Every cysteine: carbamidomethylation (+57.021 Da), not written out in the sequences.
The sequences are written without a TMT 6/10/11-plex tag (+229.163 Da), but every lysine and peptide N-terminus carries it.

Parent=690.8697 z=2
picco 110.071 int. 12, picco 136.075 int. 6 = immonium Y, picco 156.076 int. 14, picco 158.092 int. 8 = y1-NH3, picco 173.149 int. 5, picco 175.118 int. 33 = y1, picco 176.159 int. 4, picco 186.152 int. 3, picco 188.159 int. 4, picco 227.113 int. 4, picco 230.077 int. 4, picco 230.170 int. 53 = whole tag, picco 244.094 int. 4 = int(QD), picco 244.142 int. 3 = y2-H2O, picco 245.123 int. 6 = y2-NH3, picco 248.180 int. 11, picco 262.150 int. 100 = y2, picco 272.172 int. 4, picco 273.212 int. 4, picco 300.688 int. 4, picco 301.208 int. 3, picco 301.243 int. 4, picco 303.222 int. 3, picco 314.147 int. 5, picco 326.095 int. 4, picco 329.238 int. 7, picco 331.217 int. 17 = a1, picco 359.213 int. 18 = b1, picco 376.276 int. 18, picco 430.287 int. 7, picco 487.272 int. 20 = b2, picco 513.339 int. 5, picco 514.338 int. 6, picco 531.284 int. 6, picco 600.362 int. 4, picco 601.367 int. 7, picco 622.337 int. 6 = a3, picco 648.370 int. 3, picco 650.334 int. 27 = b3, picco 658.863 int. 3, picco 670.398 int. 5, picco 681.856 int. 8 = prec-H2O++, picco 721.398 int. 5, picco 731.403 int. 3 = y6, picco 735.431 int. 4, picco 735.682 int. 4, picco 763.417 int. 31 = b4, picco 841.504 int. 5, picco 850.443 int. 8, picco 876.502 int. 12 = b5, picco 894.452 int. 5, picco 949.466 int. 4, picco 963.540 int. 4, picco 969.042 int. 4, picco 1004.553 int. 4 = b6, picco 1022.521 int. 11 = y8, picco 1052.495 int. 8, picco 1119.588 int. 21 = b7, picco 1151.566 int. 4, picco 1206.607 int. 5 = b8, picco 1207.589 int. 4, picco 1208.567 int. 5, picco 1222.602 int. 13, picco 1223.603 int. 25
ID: EQYLIQDSR
Est. probability: 99%
PTMs: only the fixed ones; Calculated mass: 1379.7248 Da; Precursor mass error: +0.0 ppm; Share of listed intensity explained: 60%; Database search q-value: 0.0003; Taxon: Mus musculus; Order not fixed by the main ion series: none

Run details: The study covers Homo sapiens and Mus musculus. The protease used was trypsin. The experiment used HCD for fragmentation.